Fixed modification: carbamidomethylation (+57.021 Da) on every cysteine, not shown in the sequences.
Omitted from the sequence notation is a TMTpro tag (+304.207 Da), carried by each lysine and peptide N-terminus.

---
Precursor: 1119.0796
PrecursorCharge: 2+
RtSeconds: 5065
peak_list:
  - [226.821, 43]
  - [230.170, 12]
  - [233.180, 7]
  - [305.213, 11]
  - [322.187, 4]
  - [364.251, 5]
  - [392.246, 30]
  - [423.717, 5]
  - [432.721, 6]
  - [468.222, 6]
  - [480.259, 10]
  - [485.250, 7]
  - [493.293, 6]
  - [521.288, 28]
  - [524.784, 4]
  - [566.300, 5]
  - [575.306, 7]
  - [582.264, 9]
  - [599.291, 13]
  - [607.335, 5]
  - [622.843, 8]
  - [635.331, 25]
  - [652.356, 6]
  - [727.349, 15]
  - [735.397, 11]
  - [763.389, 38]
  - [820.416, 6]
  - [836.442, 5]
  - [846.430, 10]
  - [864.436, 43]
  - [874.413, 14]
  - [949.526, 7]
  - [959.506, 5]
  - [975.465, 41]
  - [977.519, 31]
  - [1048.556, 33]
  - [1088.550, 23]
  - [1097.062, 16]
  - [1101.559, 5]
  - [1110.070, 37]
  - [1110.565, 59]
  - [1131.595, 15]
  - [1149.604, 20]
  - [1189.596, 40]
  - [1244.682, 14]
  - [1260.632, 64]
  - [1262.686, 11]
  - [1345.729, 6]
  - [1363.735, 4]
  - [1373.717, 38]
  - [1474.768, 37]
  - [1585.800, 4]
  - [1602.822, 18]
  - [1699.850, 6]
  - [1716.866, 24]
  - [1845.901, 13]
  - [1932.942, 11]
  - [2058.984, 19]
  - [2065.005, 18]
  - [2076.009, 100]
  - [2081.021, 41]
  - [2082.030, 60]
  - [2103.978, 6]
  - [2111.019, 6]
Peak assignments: {"y2": 322.187, "y3": 485.250, "y4": 599.291, "y5": 727.349, "y6": 874.413, "y7": 975.465, "y8": 1088.550, "y9": 1189.596, "y10": 1260.632, "y11": 1373.717, "y12": 1474.768, "y13": 1602.822, "y14": 1716.866, "y15": 1845.901, "b1": 392.246, "b2": 521.288, "b3": 635.331, "b4": 763.389, "b5": 864.436, "b6": 977.519, "b7": 1048.556, "b8": 1149.604, "b9": 1262.686, "b10": 1363.735, "y3-NH3": 468.222, "y4-NH3": 582.264, "y13-NH3": 1585.800, "y14-NH3": 1699.850, "b5-H2O": 846.430, "b6-H2O": 959.506, "b8-H2O": 1131.595, "b9-H2O": 1244.682, "b10-H2O": 1345.729, "a1": 364.251, "a2": 493.293, "a3": 607.335, "a4": 735.397, "a5": 836.442, "a6": 949.526, "precursor-H2O++": 1110.070, "precursor-NH3++": 1110.565, "intact tag": 305.213}
Possible peptides: {"SENQTLATITFQNYFR": "99%"}
Theoretical neutral mass: 2236.1449 Da
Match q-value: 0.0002
Protein's organism: Bdellovibrio bacteriovorus
Measured neutral mass: 2236.145 Da

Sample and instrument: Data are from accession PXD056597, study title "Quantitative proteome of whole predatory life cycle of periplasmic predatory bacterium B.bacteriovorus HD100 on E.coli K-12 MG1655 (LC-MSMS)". Taxonomy: Bdellovibrio bacteriovorus HD100. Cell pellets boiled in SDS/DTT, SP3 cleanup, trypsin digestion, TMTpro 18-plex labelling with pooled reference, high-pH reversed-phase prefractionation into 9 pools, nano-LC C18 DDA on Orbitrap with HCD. Experimental condition: strain: HD100 and K-12 MG1655; material: cell pellet; genotype: wild type; medium: Ca/HEPES buffer. The digest was prepared with trypsin. Spectrometer: Orbitrap Fusion Lumos.